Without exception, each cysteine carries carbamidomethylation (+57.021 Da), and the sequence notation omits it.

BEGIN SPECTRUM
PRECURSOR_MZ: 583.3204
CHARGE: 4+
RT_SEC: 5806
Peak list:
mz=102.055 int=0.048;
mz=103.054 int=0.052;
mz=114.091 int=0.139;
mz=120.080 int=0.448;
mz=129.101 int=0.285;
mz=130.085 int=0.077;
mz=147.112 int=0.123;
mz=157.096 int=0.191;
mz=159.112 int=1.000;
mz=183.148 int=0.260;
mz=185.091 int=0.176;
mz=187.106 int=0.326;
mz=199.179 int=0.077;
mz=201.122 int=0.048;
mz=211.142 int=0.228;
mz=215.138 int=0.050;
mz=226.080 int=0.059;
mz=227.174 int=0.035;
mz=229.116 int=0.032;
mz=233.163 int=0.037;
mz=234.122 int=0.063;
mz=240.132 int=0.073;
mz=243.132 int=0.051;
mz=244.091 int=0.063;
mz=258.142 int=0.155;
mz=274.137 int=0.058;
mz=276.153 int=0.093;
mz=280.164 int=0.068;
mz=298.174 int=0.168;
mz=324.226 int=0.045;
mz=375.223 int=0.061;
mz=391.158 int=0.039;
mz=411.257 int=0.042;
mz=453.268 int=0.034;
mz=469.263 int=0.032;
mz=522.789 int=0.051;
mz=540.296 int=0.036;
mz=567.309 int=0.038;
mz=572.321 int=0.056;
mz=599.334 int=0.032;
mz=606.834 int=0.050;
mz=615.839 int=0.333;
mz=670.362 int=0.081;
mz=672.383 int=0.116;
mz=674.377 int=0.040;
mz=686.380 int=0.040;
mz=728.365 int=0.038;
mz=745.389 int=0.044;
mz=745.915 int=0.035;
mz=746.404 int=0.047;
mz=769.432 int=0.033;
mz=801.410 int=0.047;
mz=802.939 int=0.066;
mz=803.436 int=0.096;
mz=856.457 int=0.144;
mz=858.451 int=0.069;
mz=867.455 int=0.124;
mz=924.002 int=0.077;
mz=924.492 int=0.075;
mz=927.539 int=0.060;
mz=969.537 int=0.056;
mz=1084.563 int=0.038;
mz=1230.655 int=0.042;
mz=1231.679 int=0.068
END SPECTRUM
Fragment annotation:
147.112 y1+
276.153 y2+
375.223 y3+
674.377 y7+
522.789 y10++
572.321 y11++
615.839 y12++
672.383 y13++
745.915 y14++
802.939 y15++
867.455 y16++
924.002 y17++
686.380 y19+++
187.106 b2+
274.137 b3+
129.101 y1-H2O+
130.085 y1-NH3+
258.142 y2-H2O+
606.834 y12-H2O++
858.451 y16-H2O++
159.112 a2+
157.096 int. SP-CO
183.148 int. PL-CO
185.091 int. SP
199.179 int. LI-CO
201.122 int. LS
211.142 int. PL
215.138 int. IE-CO
226.080 int. EN-H2O
227.174 int. LI
229.116 int. VE
243.132 int. IE
244.091 int. EN
280.164 int. SPL-H2O
298.174 int. SPL
324.226 int. PLI
391.158 int. ENF
411.257 int. SPLI
453.268 int. PLIE
567.309 int. PLIEN
102.055 immonium E
120.080 immonium F
803.436 y15++ M+1
Suggested sequence: SVSPLIENFLSVVRDGGGKVEK
Conf.: almost certain
Elemental formula: C103H172N28O33
Theoretical neutral mass: 2329.2642 Da
Error: -5.0 ppm
Share of listed intensity explained: 82%
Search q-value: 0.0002
Source protein: Small ribosomal subunit protein bS6 (rpsF, Q9X8U2)
Protein positions: 18-39
Measured neutral mass: 2329.252 Da
Stretches of unproven order: S1-V2, P4-L5, V13-D15, G16-K19

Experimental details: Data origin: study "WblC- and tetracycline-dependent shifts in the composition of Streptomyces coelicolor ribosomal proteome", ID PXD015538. Sample from Streptomyces coelicolor A3(2). Sample conditions: strain: A3(2); material: 70S ribosome fraction; genotype: wild type; treatment: untreated. Proteolysis was carried out with trypsin. Fragmentation: HCD; instrument: Q Exactive.